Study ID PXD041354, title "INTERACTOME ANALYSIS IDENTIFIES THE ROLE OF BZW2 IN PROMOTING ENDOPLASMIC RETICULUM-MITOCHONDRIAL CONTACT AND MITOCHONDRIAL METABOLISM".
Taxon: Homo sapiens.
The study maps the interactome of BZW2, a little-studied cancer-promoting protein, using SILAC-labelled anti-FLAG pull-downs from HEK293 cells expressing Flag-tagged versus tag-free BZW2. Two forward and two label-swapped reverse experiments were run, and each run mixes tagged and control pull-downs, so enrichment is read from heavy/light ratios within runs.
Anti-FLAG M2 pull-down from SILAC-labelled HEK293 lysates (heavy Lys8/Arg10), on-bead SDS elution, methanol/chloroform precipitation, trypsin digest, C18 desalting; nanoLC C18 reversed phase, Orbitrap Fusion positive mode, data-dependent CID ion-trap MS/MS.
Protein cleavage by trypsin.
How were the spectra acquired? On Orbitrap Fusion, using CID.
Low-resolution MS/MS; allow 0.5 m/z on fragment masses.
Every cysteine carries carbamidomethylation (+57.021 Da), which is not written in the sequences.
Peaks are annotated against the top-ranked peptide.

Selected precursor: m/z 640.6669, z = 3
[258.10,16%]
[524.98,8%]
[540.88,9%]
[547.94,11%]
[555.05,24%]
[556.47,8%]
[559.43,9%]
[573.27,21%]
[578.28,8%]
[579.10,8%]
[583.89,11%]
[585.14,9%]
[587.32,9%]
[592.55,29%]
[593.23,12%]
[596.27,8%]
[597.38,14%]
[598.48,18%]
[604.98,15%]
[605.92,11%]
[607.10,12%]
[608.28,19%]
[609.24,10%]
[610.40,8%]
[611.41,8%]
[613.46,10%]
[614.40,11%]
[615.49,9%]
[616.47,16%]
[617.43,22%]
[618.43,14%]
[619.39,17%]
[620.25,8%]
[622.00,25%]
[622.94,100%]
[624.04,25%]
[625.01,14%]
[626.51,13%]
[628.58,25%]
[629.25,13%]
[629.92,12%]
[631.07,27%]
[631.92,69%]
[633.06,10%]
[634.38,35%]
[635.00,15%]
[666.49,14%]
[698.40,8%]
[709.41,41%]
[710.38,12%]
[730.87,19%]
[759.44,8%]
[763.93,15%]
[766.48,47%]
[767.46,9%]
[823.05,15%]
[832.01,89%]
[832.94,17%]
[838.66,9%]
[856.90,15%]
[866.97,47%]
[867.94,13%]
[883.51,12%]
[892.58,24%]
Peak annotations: 608.28: y5, 709.41: y6, 540.88: y10++, 598.48: y11++, 666.49: y12++, 730.87: y13++, 766.48: y14++, 832.01: y15++, 258.10: b2, 883.51: b16++, 710.38: y6 iso1
Peptide candidates:
1) AWMAEK(+8.01)DANSVTSSLR(+10.01)K(+8.01) (prob. 99%)
Precursor mass error: +0.4 ppm; Share of listed intensity explained: 24%; Bond coverage: 9 of 16; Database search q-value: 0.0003; Organism: Homo sapiens; Neutral mass: 1918.979 Da